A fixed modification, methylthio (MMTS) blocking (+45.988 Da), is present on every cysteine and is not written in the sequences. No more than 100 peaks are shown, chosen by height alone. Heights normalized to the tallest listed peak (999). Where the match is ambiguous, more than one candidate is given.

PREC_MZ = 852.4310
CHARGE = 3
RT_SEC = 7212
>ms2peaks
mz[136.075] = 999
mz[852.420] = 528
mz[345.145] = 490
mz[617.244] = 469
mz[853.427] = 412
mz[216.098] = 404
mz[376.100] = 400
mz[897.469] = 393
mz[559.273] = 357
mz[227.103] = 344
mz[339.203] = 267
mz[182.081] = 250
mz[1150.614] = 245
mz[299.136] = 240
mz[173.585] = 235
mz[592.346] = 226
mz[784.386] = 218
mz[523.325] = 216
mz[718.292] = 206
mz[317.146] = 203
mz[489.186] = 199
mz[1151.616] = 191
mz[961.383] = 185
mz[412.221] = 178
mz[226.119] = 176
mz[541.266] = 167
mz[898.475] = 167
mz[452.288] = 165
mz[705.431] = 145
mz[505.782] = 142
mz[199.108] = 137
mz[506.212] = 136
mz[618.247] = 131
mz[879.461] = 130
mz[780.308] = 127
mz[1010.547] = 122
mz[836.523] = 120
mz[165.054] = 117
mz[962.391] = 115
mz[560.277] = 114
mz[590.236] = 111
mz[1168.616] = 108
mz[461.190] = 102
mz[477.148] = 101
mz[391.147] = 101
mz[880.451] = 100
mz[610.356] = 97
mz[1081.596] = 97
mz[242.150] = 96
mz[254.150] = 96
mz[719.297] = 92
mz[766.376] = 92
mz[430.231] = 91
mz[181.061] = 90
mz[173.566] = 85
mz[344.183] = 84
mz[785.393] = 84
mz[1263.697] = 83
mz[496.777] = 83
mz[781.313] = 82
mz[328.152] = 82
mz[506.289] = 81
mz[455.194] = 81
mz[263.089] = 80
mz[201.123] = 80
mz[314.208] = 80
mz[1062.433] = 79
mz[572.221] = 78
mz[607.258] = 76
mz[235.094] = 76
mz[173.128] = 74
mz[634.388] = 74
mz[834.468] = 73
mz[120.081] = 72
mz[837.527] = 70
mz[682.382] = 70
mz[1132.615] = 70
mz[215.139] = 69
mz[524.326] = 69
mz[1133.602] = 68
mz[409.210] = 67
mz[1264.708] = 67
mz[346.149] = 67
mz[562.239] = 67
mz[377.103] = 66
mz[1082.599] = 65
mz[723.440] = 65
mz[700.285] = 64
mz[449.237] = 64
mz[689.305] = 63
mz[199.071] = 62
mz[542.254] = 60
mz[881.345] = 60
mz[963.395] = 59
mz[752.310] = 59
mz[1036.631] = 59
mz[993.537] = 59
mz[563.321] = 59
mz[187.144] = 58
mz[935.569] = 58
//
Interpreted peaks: y1 182.081 | y2 345.145 | y7 961.383 | y8 1062.433 | b2 216.098 | b3 317.146 | b4 430.231 | b5 559.273 | b7 784.386 | b8 897.469 | b9 1010.547 | b10 1081.596 | b11 1168.616 | y3-H2O 455.194 | b2-NH3 199.071 | b3-H2O 299.136 | b4-H2O 412.221 | b5-H2O 541.266 | b5-NH3 542.254 | b7-H2O 766.376 | b8-H2O 879.461 | b8-NH3 880.451 | b9-NH3 993.537 | b11-H2O 1150.614 | b12-H2O 1263.697 | internal-SI-CO 173.128 | internal-TL-CO 187.144 | internal-TP 199.108 | internal-SI 201.123 | internal-TL 215.139 | internal-PQ 226.119 | internal-EP 227.103 | internal-CL-CO 235.094 | internal-QI 242.150 | internal-CL 263.089 | internal-SIL 314.208 | internal-TPE 328.152 | internal-PQI 339.203 | internal-TLE 344.183 | internal-PEC 376.100 | internal-CLQ 391.147 | internal-PQIL 452.288 | internal-TPEC 477.148 | internal-PECL 489.186 | internal-PQILA 523.325 | internal-PQILAS 610.356 | internal-PECLQ 617.244 | internal-PECLQY 780.308 | imm Y 136.075 | y2 iso1 346.149 | internal-PEC iso1 377.103 | internal-PQILA iso1 524.326 | b5 iso1 560.277 | internal-PECLQ iso1 618.247 | internal-PECLQY iso1 781.313 | b7 iso1 785.393 | b8 iso1 898.475 | y7 iso1 962.391 | y7 iso2 963.395 | b10 iso1 1082.599 | b11-H2O iso1 1151.616 | b12-H2O iso1 1264.708
Top hit: SQTLEPQILASILVTPECLQYY, probability 99%
Modified residues: only the fixed ones
Precursor mass error: +0.5 ppm
Explained intensity: 70%
Backbone bonds with an ion: 13 of 21
Protein match: Secretoglobin family 2B member 24 (Scgb2b24, Q7M747)
Residues: 73-94
Species: Mus musculus
Neutral mass: 2554.271 Da
Peptide ends: one end was not made by the enzyme
Residues the ladder does not order: S1-Q2, P6-Q7, I12-V14, P16-Q20

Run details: Species sampled: Mus musculus. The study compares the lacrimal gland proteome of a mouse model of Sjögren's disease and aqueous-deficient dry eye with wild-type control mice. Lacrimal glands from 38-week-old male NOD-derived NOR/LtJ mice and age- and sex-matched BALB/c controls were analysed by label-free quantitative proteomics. Recorded for this sample: material: lacrimal gland; strain: BALB/c; health: healthy control; time: 38 weeks of age; extract: urea lysate, S-Trap tryptic digest. Digestion: trypsin. Run on Orbitrap Fusion ETD, fragmented with HCD.